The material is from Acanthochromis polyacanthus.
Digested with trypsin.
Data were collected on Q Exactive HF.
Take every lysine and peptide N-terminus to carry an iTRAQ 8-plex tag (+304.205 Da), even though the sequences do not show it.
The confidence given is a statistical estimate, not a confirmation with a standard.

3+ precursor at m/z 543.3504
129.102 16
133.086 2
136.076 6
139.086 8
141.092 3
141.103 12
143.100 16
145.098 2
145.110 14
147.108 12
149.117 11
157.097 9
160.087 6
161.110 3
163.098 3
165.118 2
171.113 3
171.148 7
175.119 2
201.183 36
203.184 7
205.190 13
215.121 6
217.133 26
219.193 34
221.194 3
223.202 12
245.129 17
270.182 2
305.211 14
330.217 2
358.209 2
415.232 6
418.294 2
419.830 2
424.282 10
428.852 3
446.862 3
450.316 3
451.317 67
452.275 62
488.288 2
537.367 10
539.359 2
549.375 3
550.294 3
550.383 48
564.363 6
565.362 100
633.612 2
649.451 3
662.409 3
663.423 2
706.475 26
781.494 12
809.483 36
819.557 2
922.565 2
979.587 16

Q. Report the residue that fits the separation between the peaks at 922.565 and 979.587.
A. The spacing of 57.022 matches glycine (G), whose residue mass is 57.021.

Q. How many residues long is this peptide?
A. A total of 9 residues.

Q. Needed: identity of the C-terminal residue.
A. K (lysine).

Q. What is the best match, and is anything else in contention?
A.
  FIPFIGVVK - 0.99

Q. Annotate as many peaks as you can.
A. b2 = 565.36 | y1 = 451.32 | b1 = 452.28 | y2 = 550.38 | b4 = 809.48 | y4 = 706.48 | int PF-CO = 217.13 | int PF = 245.13 | int GV-CO = 129.10 | b6 = 979.59 | whole tag = 305.21 | a1 = 424.28 | a2 = 537.37 | int GV = 157.10 | int PFIG = 415.23 | y3 = 649.45 | int IG = 171.11 | b3 = 662.41 | b5 = 922.57 | int IPF = 358.21 | y5 = 819.56 | int IGV = 270.18

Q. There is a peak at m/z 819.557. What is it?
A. What appears at m/z 819.557 is y5, namely the last 5 residues (IGVVK), charge 1+.

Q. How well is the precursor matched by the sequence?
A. By calculation the m/z is 543.3514, which means an error of -1.8 ppm.